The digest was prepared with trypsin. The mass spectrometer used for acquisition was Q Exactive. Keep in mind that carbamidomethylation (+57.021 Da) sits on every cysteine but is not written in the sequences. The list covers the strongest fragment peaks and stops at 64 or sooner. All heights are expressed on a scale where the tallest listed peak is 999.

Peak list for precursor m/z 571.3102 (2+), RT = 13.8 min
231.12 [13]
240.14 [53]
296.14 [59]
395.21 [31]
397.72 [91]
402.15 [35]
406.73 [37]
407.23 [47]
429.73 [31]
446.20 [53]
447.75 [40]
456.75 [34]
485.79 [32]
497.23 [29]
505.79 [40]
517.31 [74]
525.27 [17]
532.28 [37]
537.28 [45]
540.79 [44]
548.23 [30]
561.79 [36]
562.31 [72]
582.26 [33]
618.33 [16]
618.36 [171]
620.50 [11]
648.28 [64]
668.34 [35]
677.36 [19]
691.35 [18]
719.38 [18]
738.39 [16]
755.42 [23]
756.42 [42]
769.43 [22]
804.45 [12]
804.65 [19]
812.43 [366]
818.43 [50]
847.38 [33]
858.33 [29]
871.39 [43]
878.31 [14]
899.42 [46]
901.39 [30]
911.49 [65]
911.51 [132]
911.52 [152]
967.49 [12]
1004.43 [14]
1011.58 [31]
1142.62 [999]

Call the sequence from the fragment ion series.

Precursor: m/z 571.3102; charge: 2+; neutral mass: 1140.606 Da.

The y series goes from the C-terminus, and its starting value is water plus a proton (19.018):
y? 517.31: +498.29 = a gap of unknown composition
y? 618.36: +101.05 = T
y? 755.42: +137.06 = H
y? 812.43: +57.01 = G
y? 911.51: +99.08 = V
Gap from the last y ion to MH+: 230.10 = a gap that may be E + T, or M + V (this step gives no order)

Stepping through the b ions from the N-terminus, beginning from a proton (1.007):
b2 231.12: +230.11 = a gap that may be M + V (this step gives no order)
b? 738.39: +507.27 = a gap of unknown composition
b? 967.49: +229.10 = a gap that may be Q + T (this step gives no order)
MH+ less water exceeds the last b ion by 156.11, corresponding to R

The complement of y 517.31 lies 113.08 from b 738.39: L/I

Partial sequence: {230.11}VGHTL{229.10}R. Leu and Ile weigh the same, so both are written L.

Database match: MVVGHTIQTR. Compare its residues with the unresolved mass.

MV accounts for the 230.11 gap (calc. 230.109).
QT accounts for the 229.10 gap (calc. 229.106).
Whole peptide: calculated 1140.607 Da, measured 1140.606.

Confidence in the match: 99%
Marked peaks:
517.31  y4
618.36  y5
755.42  y6
812.43  y7
406.73  y7²⁺
911.51  y8
505.79  y9²⁺
231.12  b2
738.39  b7
967.49  b9
397.72  y7-H2O²⁺
447.75  y8-NH3²⁺
562.31  parent-H2O²⁺
296.14  internal GHT
395.21  internal VGHT